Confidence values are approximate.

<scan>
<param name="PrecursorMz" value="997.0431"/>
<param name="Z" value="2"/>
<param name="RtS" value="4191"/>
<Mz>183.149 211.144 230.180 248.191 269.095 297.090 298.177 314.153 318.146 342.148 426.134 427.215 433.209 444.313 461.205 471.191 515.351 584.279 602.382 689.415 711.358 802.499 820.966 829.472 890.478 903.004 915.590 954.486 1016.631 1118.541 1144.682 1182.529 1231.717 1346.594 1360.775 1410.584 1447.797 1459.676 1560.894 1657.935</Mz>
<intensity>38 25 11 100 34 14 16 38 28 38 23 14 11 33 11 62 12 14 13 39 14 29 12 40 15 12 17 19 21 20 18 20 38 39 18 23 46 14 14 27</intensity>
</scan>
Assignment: TSFPLSESQTLLSSAPVPK[+4.0251] (confidence 99%)
Molecular formula: C89H141[2H]4N21O30 | Calculated mass: 1992.0717 Da | Bonds covered: 15 of 18 | Measured neutral mass: 1992.072 Da | Stretches of unproven order: T1-S2, P16-V17, P18-K19
Peak annotations: 183.149: PL-CO internal | 211.144: PL internal | 230.180: y2-H2O | 248.191: y2 | 298.177: PLS internal | 318.146: b3-H2O | 433.209: b4 | 444.313: y4 | 515.351: y5 | 602.382: y6 | 689.415: y7 | 802.499: y8 | 829.472: y16++ | 903.004: y17++ | 915.590: y9 | 1016.631: y10 | 1144.682: y11 | 1231.717: y12 | 1360.775: y13 | 1447.797: y14 | 1560.894: y15 | 1657.935: y16

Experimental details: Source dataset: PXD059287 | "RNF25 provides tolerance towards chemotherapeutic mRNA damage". Species: Homo sapiens. The sample: strain: HAP1; material: cells; dose: 5 µM; time: 4 hours; extract: diGly (ubiquitin remnant) peptide enrichment. The proteins were cleaved with trypsin. Run on Q Exactive Plus, fragmented with HCD.